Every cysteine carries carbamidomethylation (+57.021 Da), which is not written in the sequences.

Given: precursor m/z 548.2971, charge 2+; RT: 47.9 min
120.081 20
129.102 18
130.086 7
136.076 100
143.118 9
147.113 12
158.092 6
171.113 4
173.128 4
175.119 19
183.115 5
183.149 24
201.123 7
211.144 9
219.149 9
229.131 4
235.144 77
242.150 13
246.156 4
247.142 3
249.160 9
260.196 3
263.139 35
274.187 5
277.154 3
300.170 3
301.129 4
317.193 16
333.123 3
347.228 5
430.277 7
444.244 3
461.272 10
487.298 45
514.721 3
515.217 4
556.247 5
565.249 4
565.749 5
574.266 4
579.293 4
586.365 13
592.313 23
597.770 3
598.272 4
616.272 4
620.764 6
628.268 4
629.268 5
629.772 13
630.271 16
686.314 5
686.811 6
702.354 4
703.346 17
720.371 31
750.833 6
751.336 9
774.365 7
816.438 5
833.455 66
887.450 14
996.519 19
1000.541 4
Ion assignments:
- 136.076: imm Y
- 235.144: a2
- 833.455: y7
- 263.139: b2
- 720.371: y6
- 592.313: y5
- 996.519: y8
- 129.102: y1-H2O
- 703.346: y6-NH3
- 242.150: int(LQ)
- 147.113: y1
- 461.272: y4
- 249.160: int(YL-CO)
- 130.086: y1-NH3
- 201.123: int(SL)
- 347.228: y3
- 702.354: y6-H2O
- 173.128: int(SL-CO)
- 260.196: y2
- 333.123: int(MNS)
- 444.244: y4-NH3
- 277.154: int(YL)
Candidate peptides:
1. VYLQMNSLK 99%
Modifications: none
Formula: C49H82N12O14S
Matched intensity: 58%
Bonds covered: 8 of 8
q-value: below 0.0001
Observed mass: 1094.580 Da
Order taken from the database: none

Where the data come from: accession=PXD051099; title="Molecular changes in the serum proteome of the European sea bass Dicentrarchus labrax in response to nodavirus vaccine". The material is from Dicentrarchus labrax. Serum proteins run briefly into SDS-PAGE, excised as a single band, trypsin digested; peptides separated by reverse-phase nanoLC (Vanquish Neo) and analysed label-free on an Orbitrap Exploris 480. Recorded for this sample: material: blood serum. Peptides were produced with trypsin as the protease. Acquisition instrument: Orbitrap Exploris 480.